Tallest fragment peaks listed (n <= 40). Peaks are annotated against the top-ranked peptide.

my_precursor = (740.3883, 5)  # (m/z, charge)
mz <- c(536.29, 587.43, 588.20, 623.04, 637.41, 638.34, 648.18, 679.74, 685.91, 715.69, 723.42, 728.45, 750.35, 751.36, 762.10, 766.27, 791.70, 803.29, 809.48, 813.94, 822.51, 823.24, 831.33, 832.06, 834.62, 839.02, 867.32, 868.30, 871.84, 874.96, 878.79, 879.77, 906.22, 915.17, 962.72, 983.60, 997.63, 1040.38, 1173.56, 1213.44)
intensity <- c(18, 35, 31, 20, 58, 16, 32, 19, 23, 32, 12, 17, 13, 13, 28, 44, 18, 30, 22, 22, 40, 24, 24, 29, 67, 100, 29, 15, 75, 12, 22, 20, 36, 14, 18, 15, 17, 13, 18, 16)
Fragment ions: 536.29 is y5, 637.41 is y6 +T, 750.35 is y7 +L, 715.69 is y14(2+), 766.27 is y15(2+) +T, 822.51 is y16(2+) +I, 915.17 is b19(2+), 1213.44 is b24(2+), 809.48 is b24(3+), 906.22 is b19-H2O(2+), 728.45 is a8, 962.72 is b20-H2O(2+) or y28(3+), 638.34 is y6 iso1
Peptide call: NTMPAGIAGADDEKASGIELIITRPLGGAQLTANFGK
Estimated probability: 0.90
Precursor mass error: -2.5 ppm | Intensity explained: 31% | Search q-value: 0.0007 | Order taken from the database: N1-E19, P25-Q30, A33-K37

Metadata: Organisms in this study: Bathymodiolus thermophilus and Bathymodiolus azoricus. Sample details: material: gill tissue. Proteolysis was carried out with trypsin. Fragment m/z values are accurate only to about 0.5.